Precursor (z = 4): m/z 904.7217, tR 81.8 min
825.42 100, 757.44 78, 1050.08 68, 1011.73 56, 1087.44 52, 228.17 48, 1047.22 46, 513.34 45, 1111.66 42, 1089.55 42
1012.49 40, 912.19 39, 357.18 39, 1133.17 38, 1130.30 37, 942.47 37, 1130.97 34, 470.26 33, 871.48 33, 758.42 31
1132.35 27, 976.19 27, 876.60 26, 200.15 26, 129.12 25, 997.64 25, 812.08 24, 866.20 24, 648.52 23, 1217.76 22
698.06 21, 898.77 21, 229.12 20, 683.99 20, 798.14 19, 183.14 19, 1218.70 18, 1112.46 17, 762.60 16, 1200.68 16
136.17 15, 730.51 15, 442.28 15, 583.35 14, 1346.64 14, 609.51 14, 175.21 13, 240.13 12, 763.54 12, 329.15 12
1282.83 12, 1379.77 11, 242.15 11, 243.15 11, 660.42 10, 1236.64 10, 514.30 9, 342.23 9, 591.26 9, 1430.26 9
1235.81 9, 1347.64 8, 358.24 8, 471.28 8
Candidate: GAVEIIFKGHQDVEAAQAEYVE[Methyl]KFANPFPAAVR
Chance of being right: 65%
Next best: GAVEIIFKGHQDVEAAQAE[Methyl]YVEKFANPFPAAVR (prob. 15%); none of these (prob. 20%)
Neutral mass: 3614.858 Da
Peak annotations (first sequence): 175.21 = y1; 513.34 = y5; 660.42 = y6; 757.44 = y7; 871.48 = y8; 942.47 = y9; 1089.55 = y10; 1217.76 = y11; 609.51 = y11 2+; 812.08 = y14 2+; 876.60 = y15 2+; 912.19 = y16 2+; 976.19 = y17 2+; 1011.73 = y18 2+; 1047.22 = y19 2+; 1111.66 = y20 2+; 1282.83 = y23 2+; 1379.77 = y25 2+; 1087.44 = y29 3+; 1130.30 = y30 3+; 129.12 = b2; 228.17 = b3; 357.18 = b4; 470.26 = b5; 583.35 = b6; 648.52 = b12 2+; 698.06 = b13 2+; 762.60 = b14 2+; 798.14 = b15 2+; 997.64 = b19 2+; 1430.26 = b26 2+; 200.15 = a3; 329.15 = a4; 442.28 = a5; 730.51 = b7 or y13 2+; 136.17 = Imm-Y; 358.24 = b4 isotope; 471.28 = b5 isotope; 514.30 = y5 isotope; 758.42 = y7 isotope

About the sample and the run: Peptides were generated by digestion with trypsin. Recorded with HCD fragmentation (instrument: Orbitrap Fusion). Low-resolution MS/MS; allow 0.5 m/z on fragment masses.